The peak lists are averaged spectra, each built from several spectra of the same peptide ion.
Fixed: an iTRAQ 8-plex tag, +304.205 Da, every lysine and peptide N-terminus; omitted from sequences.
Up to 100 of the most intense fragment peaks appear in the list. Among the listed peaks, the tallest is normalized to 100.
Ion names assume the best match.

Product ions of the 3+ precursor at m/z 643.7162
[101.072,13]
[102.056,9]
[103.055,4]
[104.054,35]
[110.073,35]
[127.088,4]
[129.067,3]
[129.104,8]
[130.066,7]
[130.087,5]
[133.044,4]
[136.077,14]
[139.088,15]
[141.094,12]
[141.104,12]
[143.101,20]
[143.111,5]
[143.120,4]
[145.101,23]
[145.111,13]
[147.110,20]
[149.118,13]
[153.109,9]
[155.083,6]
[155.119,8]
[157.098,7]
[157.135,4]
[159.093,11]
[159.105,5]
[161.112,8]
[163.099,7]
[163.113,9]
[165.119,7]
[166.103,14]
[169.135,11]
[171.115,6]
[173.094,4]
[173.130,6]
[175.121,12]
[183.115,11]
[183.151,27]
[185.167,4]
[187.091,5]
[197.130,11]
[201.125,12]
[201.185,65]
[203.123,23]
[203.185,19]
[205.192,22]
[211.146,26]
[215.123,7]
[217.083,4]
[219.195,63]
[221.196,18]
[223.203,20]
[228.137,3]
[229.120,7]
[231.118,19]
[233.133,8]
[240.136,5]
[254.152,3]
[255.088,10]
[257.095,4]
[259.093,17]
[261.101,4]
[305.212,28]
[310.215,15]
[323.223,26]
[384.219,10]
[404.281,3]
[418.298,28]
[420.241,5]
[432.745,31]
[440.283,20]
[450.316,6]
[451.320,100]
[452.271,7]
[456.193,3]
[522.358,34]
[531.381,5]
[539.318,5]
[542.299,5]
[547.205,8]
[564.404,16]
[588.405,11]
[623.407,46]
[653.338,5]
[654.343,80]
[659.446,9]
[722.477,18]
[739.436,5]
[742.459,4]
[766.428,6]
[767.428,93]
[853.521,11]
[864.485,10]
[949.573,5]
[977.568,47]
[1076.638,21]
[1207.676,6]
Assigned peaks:
y1: 451.320
y2: 522.358
y3: 623.407
y4: 722.477
y5: 853.521
y11 2+: 739.436
b2: 539.318
b3: 654.343
b4: 767.428
b5: 864.485
b6: 977.568
b7: 1076.638
b8: 1207.676
a6: 949.573
internal-PIV: 310.215
imm(M): 104.054
whole tag: 305.212
Matches:
1. FSDIPIVMVTAK	99%
Formula: C75[13C]14H149N19[15N]2O23S | Explained intensity: 36% | Bonds covered: 11 of 11 | From protein: Transcriptional regulatory protein BaeR (baeR, P69228) | Position in protein: 79-90

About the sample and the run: The sample originates from Escherichia coli. How were the ions fragmented? By HCD.